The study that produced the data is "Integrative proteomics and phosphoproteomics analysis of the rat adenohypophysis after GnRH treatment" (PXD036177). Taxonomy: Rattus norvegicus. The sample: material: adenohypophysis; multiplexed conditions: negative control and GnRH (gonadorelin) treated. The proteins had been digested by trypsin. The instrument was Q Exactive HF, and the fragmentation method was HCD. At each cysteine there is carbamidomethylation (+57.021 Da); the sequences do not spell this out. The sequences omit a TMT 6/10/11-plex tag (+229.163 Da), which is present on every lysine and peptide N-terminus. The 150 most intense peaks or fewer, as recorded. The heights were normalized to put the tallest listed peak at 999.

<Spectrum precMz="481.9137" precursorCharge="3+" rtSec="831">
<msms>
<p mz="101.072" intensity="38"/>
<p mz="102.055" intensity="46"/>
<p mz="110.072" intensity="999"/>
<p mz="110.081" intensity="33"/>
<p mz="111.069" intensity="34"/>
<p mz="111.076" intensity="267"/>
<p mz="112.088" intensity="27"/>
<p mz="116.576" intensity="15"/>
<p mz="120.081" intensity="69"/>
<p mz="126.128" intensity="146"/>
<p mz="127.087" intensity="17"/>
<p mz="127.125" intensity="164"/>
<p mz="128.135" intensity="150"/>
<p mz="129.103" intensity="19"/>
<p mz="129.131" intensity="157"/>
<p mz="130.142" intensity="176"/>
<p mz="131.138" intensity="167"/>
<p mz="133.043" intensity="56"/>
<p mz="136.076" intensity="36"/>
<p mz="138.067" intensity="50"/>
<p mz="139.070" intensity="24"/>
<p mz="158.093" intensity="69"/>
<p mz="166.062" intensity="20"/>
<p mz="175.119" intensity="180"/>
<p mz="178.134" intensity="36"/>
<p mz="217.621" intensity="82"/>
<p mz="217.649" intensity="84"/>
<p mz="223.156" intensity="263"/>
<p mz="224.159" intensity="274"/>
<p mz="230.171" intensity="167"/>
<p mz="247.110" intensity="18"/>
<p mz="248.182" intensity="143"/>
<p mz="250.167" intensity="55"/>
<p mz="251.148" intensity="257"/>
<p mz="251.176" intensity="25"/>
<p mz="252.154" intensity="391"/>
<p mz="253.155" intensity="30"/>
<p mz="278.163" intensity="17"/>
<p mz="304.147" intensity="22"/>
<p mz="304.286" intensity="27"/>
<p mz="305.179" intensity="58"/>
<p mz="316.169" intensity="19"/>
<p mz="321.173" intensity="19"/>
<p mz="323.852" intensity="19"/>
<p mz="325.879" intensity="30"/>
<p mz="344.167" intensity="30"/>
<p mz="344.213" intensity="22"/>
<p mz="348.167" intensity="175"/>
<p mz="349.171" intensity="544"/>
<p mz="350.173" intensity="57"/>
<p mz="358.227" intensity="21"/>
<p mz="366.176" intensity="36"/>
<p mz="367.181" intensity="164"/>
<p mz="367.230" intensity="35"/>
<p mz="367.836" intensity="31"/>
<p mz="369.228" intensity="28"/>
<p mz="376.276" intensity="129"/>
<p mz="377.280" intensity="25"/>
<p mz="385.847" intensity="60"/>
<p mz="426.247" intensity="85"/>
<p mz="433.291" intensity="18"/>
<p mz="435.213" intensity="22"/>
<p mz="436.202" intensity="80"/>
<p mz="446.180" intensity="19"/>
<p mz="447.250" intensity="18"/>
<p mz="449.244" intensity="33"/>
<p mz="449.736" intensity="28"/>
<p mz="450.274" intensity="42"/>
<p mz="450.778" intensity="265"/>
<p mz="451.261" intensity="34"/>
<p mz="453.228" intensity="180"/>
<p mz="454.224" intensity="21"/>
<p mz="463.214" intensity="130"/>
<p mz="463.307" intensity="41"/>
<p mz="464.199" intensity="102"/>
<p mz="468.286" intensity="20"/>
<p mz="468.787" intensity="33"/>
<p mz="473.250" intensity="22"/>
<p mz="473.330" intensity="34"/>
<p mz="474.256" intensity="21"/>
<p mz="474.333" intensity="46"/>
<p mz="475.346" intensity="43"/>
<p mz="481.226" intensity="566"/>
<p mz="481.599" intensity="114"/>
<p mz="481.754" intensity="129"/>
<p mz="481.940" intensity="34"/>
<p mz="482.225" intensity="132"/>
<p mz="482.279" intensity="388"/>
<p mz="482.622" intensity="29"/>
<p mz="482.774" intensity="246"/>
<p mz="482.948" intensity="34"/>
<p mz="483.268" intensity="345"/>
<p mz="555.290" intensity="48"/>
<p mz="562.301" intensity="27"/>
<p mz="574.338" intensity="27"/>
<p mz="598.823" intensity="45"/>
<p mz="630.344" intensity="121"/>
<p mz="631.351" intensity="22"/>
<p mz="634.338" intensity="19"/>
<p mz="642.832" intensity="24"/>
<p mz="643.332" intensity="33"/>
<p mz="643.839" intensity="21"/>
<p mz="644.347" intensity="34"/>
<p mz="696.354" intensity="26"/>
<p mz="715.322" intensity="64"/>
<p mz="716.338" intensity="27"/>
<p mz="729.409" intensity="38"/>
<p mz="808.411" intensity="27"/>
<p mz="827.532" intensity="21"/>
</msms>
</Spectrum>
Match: QASGGVCEGPPR
How sure: 90%
Modified residues: only the fixed ones
Molecular formula: C56[13C]4H99N18[15N]O20S
Calculated monoisotopic mass: 1442.7139 Da
Intensity explained: 20%
Bond coverage: 8 of 11
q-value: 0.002
From protein: ADAMTS-like protein 2 (Adamtsl2, A6JTK4)
Species: Rattus norvegicus
Order not fixed by the main ion series: A2-G4
Ions assigned:
101.07,imm Q
102.06,imm E
112.09,imm R-NH3
126.13,reporter ion
127.13,reporter ion
128.14,reporter ion
129.13,reporter ion
130.14,reporter ion
131.14,reporter ion
133.04,imm C(cam)
158.09,y1-NH3
175.12,y1
230.17,cleaved tag
358.23,b1
369.23,y3
426.25,y4
436.20,y8 2+
555.29,y5
630.34,b5
631.35,b5 isotope
715.32,y6
729.41,b6